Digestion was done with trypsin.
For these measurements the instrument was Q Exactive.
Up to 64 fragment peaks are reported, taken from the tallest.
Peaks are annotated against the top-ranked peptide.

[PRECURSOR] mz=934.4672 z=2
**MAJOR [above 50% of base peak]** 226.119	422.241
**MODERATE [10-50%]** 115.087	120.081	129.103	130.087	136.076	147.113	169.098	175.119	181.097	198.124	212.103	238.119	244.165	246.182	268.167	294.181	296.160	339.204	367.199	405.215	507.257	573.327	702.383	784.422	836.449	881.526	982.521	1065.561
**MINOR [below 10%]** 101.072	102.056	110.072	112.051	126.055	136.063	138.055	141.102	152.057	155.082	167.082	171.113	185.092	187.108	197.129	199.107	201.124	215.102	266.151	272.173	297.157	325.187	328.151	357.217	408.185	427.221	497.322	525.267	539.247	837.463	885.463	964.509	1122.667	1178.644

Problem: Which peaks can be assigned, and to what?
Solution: y1 (147.113), y2 (246.182), y5 (573.327), y7 (784.422), y8 (885.463), y9 (982.521), b3 (296.160), b4 (367.199), y1-H2O (129.103), y1-NH3 (130.087), y3-H2O (357.217), y9-H2O (964.509), y10-H3PO4 (1065.561), y11-H3PO4 (1178.644), y13-H3PO4(2+) (702.383), a2 (155.082), a3 (268.167), a4 (339.204), int. APQ (297.157), int. PTE (328.151), int. PTEV (427.221), int. PTPNP (507.257), int. PNPTE (539.247), imm(Q) (101.072), imm(E) (102.056)

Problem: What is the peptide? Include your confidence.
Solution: (pyro)-QALAPQLT(ph)PTPNPTEVK (prob. 0.99)